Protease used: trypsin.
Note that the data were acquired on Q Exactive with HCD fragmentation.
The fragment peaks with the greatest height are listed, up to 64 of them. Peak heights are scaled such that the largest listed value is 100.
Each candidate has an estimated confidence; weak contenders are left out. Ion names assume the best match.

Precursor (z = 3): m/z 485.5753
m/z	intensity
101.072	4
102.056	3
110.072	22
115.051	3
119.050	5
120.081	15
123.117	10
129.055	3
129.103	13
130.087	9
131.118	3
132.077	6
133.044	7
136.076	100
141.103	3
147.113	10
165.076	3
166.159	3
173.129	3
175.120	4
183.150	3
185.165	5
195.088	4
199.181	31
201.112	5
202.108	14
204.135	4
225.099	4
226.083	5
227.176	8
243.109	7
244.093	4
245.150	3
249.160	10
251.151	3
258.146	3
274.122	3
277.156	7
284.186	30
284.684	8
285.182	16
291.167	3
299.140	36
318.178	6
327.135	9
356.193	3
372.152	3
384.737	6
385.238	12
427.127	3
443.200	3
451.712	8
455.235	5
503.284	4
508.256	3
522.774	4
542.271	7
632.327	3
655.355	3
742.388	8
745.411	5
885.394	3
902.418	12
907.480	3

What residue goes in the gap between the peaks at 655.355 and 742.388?
The spacing of 87.033 matches serine (S), whose residue mass is 87.032.

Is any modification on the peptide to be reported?
Yes, the peptide bears carbamidomethylation on C5.

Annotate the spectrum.
ion	m/z
y1+	147.113
y2+	204.135
y3+	318.178
y4+	455.235
y5+	542.271
y6+	655.355
y7+	742.388
y8+	902.418
y8++	451.712
y9++	508.256
b2+	327.135
y1-H2O+	129.103
y1-NH3+	130.087
y8-NH3+	885.394
y8-NH3++	443.200
a2+	299.140
internal LI-CO	199.181
internal SH	225.099
internal LI	227.176
internal YL-CO	249.160
internal IC[+57.0215]	274.122
internal YL	277.156
imm. H	110.072
imm. C(cam)	133.044
imm. Y	136.076

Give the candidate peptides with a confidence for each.
  YYLIC[+57.0215]SLSHNGK, 99%

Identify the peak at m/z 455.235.
At m/z 455.235: y4+, corresponding to the last 4 residues (HNGK), charge 1+.

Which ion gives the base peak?
The identity of the m/z 136.076 peak is imm. Y: the immonium ion of tyrosine.

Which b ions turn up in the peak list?
b2.

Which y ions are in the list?
y1, y2, y3, y4, y5, y6, y7, y8 and y9.